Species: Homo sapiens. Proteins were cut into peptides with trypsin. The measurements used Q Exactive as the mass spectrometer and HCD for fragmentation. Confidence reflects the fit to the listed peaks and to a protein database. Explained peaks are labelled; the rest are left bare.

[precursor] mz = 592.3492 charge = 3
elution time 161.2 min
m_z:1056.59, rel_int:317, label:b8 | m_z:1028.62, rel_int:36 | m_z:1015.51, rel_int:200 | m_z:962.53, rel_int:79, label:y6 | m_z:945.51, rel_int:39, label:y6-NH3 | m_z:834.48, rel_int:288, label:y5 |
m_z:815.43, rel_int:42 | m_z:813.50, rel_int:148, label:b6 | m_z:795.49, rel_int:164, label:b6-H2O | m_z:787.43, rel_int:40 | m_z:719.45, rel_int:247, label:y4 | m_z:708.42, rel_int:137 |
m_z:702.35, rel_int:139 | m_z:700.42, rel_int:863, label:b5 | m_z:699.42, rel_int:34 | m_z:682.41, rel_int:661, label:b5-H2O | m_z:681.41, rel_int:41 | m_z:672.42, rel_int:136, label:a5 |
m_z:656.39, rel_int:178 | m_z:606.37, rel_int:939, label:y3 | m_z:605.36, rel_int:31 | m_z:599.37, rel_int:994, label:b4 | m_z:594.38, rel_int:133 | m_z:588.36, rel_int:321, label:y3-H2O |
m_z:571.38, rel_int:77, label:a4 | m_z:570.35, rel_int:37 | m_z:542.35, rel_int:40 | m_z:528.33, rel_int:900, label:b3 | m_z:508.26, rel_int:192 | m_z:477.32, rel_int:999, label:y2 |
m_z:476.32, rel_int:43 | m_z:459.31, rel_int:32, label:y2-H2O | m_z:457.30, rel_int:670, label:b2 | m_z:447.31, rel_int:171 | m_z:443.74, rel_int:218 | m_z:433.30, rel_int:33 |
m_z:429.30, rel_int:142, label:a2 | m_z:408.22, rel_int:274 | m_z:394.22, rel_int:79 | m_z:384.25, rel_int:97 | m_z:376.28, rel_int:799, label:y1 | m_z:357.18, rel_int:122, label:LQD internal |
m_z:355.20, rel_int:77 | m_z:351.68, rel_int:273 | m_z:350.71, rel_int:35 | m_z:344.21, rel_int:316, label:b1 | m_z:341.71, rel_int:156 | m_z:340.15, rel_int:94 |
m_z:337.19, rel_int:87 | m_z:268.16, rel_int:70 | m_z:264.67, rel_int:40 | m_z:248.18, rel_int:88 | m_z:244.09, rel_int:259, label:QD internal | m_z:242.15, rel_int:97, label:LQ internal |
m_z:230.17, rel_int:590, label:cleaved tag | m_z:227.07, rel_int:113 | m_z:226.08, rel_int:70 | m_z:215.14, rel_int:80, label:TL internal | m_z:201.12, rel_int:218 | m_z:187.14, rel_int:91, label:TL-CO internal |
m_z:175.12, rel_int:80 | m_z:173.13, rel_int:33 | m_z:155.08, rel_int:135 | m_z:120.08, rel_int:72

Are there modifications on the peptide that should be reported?
Yes, the following: a TMT 6/10/11-plex tag on the N-terminus and a TMT 6/10/11-plex tag on K12.

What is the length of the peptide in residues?
It contains 12 residues.

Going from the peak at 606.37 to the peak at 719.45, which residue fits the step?
A difference of 113.08 is observed; it matches leucine or isoleucine (L/I), residue mass 113.08.

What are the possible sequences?
1) (+229.16)-NLAATLQDIETK(+229.16), probability 0.99